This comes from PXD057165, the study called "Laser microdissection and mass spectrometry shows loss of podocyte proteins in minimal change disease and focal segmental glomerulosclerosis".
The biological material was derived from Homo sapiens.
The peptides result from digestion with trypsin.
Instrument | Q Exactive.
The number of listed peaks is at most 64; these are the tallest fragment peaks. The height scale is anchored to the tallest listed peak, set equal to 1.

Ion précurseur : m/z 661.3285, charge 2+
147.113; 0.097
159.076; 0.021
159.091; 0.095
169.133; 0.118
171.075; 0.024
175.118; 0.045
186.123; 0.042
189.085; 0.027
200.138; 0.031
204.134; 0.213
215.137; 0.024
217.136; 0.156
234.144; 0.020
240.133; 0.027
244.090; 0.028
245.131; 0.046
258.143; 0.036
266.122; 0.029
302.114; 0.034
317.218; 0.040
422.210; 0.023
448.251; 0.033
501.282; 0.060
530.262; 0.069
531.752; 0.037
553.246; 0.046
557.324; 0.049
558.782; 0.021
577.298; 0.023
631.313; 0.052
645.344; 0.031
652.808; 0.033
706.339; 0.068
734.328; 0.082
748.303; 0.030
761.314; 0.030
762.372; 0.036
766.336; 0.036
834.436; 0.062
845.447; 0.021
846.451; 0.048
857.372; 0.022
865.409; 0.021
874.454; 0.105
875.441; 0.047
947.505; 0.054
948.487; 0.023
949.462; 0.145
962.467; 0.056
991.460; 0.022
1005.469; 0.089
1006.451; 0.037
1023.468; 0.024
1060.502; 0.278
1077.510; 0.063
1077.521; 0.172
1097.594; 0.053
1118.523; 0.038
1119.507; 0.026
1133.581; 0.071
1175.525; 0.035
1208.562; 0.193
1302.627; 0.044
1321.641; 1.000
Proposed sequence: LMQDKEEMIGK
Match confidence: near certain
Molecular formula: C55H96N14O19S2
Monoisotopic mass: 1320.6418 Da
Precursor error: +0.5 ppm
Explained intensity: 58%
Cleavages seen: 9 of 10
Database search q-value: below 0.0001
From protein: PRKC apoptosis WT1 regulator protein (PAWR, Q96IZ0)
Location: 292-302
Neutral mass: 1320.642 Da
Stretches of unproven order: E7-M8
Peaks accounted for: 1321.641 = p | 1060.502 = y(9)-NH3 | 204.134 = y(2) | 1208.562 = y(10) | 1077.521 = y(9) | 217.136 = a(2) | 949.462 = y(8) | 147.113 = y(1) | 530.262 = y(9)-H2O++ | 706.339 = y(6) | 834.436 = y(7) | 245.131 = b(2) | 186.123 = y(2)-H2O | 317.218 = y(3) | 1118.523 = b(9) | 652.808 = p-NH3++ | 577.298 = y(5) | 857.372 = b(7)-NH3